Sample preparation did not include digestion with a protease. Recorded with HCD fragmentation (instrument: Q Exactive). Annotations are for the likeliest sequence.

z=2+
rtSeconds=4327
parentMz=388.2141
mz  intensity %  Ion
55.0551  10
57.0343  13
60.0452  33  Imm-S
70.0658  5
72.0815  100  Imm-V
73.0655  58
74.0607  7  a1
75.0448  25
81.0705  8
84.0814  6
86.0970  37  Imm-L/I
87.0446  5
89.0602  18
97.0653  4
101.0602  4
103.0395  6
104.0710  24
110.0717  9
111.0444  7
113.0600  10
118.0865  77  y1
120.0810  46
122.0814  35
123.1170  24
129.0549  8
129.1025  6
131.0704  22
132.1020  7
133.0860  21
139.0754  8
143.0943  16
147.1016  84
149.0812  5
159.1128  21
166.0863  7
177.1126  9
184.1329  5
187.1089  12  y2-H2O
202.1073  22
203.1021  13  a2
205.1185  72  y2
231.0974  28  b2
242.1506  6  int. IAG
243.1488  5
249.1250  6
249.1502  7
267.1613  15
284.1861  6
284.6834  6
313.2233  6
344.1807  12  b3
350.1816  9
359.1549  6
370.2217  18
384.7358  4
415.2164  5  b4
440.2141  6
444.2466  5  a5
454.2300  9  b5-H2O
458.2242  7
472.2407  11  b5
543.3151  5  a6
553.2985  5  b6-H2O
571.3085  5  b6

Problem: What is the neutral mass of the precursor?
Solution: 774.414 Da; that is (m/z − 1.00728) times 2.

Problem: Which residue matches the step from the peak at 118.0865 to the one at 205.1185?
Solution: The two peaks differ by 87.0320; this matches serine (S), residue mass 87.0320.

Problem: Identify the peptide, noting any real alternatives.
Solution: TEIAGVSV, probability 95%

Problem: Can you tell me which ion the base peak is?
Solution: For m/z 72.0815, the assignment is Imm-V: the immonium ion of valine.